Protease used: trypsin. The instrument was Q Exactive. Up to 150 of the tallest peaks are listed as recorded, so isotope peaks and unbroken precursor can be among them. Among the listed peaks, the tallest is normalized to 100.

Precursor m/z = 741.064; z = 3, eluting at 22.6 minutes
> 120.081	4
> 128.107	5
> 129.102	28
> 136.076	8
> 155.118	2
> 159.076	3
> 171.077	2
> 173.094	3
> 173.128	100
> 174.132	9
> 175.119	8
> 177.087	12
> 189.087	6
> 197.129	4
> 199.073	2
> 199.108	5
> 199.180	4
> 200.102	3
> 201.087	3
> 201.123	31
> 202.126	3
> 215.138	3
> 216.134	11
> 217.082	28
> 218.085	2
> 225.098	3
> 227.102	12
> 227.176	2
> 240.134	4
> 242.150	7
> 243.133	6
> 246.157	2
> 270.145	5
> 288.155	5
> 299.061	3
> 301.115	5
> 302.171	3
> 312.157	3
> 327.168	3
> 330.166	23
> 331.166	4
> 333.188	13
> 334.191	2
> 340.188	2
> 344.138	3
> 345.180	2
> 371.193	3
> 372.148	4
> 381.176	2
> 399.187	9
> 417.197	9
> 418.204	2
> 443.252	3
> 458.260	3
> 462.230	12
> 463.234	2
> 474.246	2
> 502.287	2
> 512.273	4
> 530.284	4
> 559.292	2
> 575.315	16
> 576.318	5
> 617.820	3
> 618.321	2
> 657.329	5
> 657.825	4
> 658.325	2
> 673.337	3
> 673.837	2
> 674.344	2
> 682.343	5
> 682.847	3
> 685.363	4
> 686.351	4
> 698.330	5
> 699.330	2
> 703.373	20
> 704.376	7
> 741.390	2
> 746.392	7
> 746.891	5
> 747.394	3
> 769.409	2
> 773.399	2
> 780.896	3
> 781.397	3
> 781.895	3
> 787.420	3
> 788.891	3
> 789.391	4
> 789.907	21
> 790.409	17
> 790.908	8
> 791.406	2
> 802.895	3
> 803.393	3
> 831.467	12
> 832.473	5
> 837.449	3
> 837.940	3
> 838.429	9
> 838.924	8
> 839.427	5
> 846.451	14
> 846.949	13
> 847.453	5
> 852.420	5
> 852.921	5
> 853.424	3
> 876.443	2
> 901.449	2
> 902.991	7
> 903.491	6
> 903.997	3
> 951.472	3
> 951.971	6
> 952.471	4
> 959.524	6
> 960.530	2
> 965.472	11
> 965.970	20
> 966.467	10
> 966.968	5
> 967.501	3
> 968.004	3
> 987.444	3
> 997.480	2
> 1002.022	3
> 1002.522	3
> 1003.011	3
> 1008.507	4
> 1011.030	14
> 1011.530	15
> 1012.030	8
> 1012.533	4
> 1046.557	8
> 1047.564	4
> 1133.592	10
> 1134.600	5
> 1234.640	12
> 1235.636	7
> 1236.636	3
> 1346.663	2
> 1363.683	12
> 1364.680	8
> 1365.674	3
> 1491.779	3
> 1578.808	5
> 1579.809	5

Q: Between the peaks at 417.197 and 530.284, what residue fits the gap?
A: Observed 113.087, residue mass 113.084, matched to leucine or isoleucine (L/I).

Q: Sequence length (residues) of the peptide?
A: A total of 20 residues.

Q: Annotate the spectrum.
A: 159.08 is internal SA, 171.08 is internal TS-H2O, 173.13 is a2, 174.13 is a2 iso1, 175.12 is y1, 189.09 is internal TS, 199.07 is internal SE-H2O, 199.18 is internal II-CO, 201.12 is b2, 202.13 is b2 iso1, 215.14 is internal EI-CO, 216.13 is internal SK, 217.08 is internal SE, 218.09 is internal SE iso1, 227.18 is internal II, 242.15 is internal QI, 243.13 is internal EI, 246.16 is y2, 270.15 is b3-H2O, 288.16 is b3, 312.16 is internal SEI-H2O, 330.17 is internal SEI, 331.17 is internal SEI iso1, 333.19 is y3, 334.19 is y3 iso1, 371.19 is internal QIE, 399.19 is b4-H2O, 417.20 is b4, 418.20 is b4 iso1, 443.25 is internal SEII, 458.26 is internal ISKE, 462.23 is y4, 463.23 is y4 iso1, 502.29 is a5, 512.27 is b5-H2O, 530.28 is b5, 575.32 is y5, 576.32 is y5 iso1, 617.82 is y11²⁺, 618.32 is y11²⁺ iso1, 673.34 is y12-H2O²⁺, 673.84 is y12-H2O²⁺ iso1, 674.34 is y12-H2O²⁺ iso2, 682.34 is y12²⁺, 682.85 is y12²⁺ iso1, 685.36 is y6-H2O, 686.35 is y6-NH3, 703.37 is y6, 704.38 is y6 iso1, 746.39 is y13²⁺, 746.89 is y13²⁺ iso1, 747.39 is y13²⁺ iso2, 780.90 is y14-H2O²⁺, 781.40 is y14-NH3²⁺, 781.90 is y14-NH3²⁺ iso1, 789.91 is y14²⁺, 790.41 is y14²⁺ iso1, 790.91 is y14²⁺ iso2, 791.41 is y14²⁺ iso3, 831.47 is y7, 832.47 is y7 iso1, 837.45 is y15-H2O²⁺, 837.94 is y15-NH3²⁺, 846.45 is y15²⁺, 846.95 is y15²⁺ iso1, 847.45 is y15²⁺ iso2, 902.99 is y16²⁺, 903.49 is y16²⁺ iso1, 904.00 is y16²⁺ iso2, 959.52 is y8, 960.53 is y8 iso1, 1002.02 is y18-H2O²⁺, 1002.52 is y18-H2O²⁺ iso1, 1011.03 is y18²⁺, 1011.53 is y18²⁺ iso1, 1012.03 is y18²⁺ iso2, 1012.53 is y18²⁺ iso3, 1046.56 is y9, 1047.56 is y9 iso1, 1133.59 is y10, 1134.60 is y10 iso1, 1234.64 is y11, 1235.64 is y11 iso1, 1236.64 is y11 iso2, 1346.66 is y12-NH3, 1363.68 is y12, 1364.68 is y12 iso1, 1365.67 is y12 iso2, 1491.78 is y13, 1578.81 is y14, 1579.81 is y14 iso1

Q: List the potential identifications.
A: TVSEIISKETSSQKQIESAR 99%

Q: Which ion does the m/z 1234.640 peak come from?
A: What appears at m/z 1234.640 is y11, namely the last 11 residues (TSSQKQIESAR), charge 1+.

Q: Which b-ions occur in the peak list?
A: b2, b3, b4 and b5.